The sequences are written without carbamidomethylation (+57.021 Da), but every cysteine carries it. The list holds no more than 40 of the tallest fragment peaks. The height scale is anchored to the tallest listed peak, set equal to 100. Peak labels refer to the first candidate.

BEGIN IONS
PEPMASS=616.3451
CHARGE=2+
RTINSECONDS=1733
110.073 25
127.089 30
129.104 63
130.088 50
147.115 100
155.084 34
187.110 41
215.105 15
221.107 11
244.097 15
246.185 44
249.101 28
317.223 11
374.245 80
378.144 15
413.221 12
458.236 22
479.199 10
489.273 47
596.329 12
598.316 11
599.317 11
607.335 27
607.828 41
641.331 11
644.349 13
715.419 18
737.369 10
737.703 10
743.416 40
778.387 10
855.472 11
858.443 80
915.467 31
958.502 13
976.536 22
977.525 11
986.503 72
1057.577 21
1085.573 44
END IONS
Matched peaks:
147.115 y1
246.185 y2
317.223 y3
374.245 y4
489.273 y5
644.349 b6
743.416 b7
858.443 b8
915.467 b9
458.236 b9++
986.503 b10
1085.573 b11
129.104 y1-H2O
130.088 y1-NH3
1057.577 y11-H2O
715.419 a7
958.502 a10
607.335 precursor-H2O++
607.828 precursor-NH3++
187.110 internal SV
215.105 internal VN(+0.98)
244.097 internal N(+0.98)GA
Call: RLEASSVN(+0.98)GAVK
Confidence: firm, 99%
Molecular formula: C51H90N16O19
Calculated mass: 1230.6568 Da
Error: +15.3 ppm
Bond coverage: 6 of 11
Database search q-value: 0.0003
From protein: Daptomycin-sensing surface protein LiaX (liaX, A0AAW9JQL8)
Species: Carnobacterium maltaromaticum
Measured neutral mass: 1230.676 Da
Order not shown by the fragments: R1-S6

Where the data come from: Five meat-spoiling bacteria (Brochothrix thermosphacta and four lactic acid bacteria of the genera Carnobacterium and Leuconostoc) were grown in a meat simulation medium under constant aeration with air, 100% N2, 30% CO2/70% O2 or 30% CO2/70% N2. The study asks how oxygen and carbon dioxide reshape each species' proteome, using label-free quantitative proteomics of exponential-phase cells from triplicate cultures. Sample conditions: material: bacterial cells; medium: meat simulation medium; time: exponential growth phase. Cleavage enzyme: trypsin. Recorded with HCD fragmentation (instrument: Q Exactive HF-X).